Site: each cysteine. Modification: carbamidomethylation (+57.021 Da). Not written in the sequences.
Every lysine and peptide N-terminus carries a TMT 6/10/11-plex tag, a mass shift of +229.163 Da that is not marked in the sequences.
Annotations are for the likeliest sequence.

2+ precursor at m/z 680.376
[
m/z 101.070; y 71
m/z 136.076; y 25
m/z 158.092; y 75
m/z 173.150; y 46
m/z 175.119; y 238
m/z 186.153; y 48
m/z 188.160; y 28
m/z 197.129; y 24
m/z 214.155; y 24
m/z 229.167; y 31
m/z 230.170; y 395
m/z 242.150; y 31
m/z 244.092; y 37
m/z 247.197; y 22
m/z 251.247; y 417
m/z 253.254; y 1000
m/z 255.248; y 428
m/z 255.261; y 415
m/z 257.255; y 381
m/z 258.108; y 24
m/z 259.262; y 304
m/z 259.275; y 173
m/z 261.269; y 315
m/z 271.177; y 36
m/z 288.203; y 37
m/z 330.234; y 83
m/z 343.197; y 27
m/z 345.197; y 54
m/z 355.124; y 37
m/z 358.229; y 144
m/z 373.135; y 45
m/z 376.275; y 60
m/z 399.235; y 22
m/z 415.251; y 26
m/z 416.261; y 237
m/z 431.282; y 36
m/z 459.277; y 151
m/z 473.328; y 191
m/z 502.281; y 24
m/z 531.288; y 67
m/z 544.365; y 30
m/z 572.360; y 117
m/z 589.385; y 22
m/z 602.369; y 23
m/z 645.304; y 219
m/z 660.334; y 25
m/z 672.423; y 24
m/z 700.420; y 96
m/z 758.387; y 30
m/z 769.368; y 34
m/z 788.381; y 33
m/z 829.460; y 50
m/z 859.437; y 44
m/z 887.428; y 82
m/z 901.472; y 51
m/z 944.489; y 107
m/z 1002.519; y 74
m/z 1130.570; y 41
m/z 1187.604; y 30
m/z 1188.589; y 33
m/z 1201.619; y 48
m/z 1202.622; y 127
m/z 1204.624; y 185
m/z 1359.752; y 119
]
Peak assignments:
* 175.119 = y1
* 288.203 = y2
* 416.261 = y3
* 531.288 = y4
* 660.334 = y5
* 901.472 = y7
* 1002.519 = y8
* 358.229 = b1
* 459.277 = b2
* 572.360 = b3
* 700.420 = b4
* 829.460 = b5
* 944.489 = b6
* 158.092 = y1-NH3
* 271.177 = y2-NH3
* 399.235 = y3-NH3
* 330.234 = a1
* 431.282 = a2
* 544.365 = a3
* 672.423 = a4
* 343.197 = int TLQ
* 355.124 = int QED-H2O
* 373.135 = int QED
* 101.070 = imm. Q
* 230.170 = whole tag
First choice: QTLQEDQLR (very high, 99%)
Elemental formula: C54[13C]4H99N16[15N]O20 | Share of listed intensity explained: 30% | Bond coverage: 8 of 8 | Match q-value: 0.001 | Source protein: DNA mismatch repair protein MSH2 (MGAL_10B085321, A0A8B6BLZ7) | Protein's organism: Mytilus galloprovincialis | Precursor neutral mass: 1358.737 Da | Stretches of unproven order: none

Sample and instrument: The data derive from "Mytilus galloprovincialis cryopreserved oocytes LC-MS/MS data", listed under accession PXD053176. The sample was sourced from Mytilus galloprovincialis. Experimental condition: material: oocytes; multiplexed conditions: seawater control, DMSO 1.5 M, ethylene glycol 1.5 M, each cryoprotectant with flash freezing or monitored slow freezing; fraction: 1. Proteolysis was carried out with trypsin. Instrument = LTQ Orbitrap Elite.